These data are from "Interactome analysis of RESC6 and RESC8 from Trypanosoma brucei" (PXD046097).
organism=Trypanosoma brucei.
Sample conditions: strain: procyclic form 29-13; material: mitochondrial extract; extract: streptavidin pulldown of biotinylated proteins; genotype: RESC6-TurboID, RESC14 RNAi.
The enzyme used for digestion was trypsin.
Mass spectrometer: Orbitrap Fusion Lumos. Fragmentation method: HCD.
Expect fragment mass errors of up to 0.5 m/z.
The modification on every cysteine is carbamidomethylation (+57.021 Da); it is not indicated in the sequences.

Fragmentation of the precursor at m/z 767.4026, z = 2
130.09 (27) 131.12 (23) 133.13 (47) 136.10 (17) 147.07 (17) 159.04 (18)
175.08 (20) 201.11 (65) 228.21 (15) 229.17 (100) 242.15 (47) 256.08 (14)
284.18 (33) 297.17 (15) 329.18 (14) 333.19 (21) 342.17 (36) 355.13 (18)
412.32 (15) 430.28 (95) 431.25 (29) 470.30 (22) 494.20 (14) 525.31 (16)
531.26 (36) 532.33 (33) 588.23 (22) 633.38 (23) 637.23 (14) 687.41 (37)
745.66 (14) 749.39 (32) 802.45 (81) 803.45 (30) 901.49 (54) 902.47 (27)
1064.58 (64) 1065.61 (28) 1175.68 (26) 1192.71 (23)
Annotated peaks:
147.07,y1 +K
333.19,y2 +W
430.28,y3 +P
531.26,y4 +T
687.41,y6 +GV
802.45,y7 +D
901.49,y8 +V
1064.58,y9 +Y
1192.71,y10 +Q
229.17,b2 +DL
342.17,b3 +L
470.30,b4 +Q
633.38,b5 +Y
130.09,y1-NH3
412.32,y3-H2O
1175.68,y10-NH3
201.11,a2
136.10,imm(Y)
159.04,imm(W)
431.25,y3 M+1
803.45,y7 M+1
902.47,y8 M+1
1065.61,y9 M+1
Assignment: DLLQYVDGVTPWK, probability 0.99
Mass error: +2.1 ppm
Matched intensity: 69%
Bonds covered: 10 of 12
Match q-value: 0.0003
Protein: Uncharacterized protein (30M24.380, Q586P5)
Residues: 1098-1110
Protein's organism: Trypanosoma brucei
Stretches of unproven order: D1-L2, G8-V9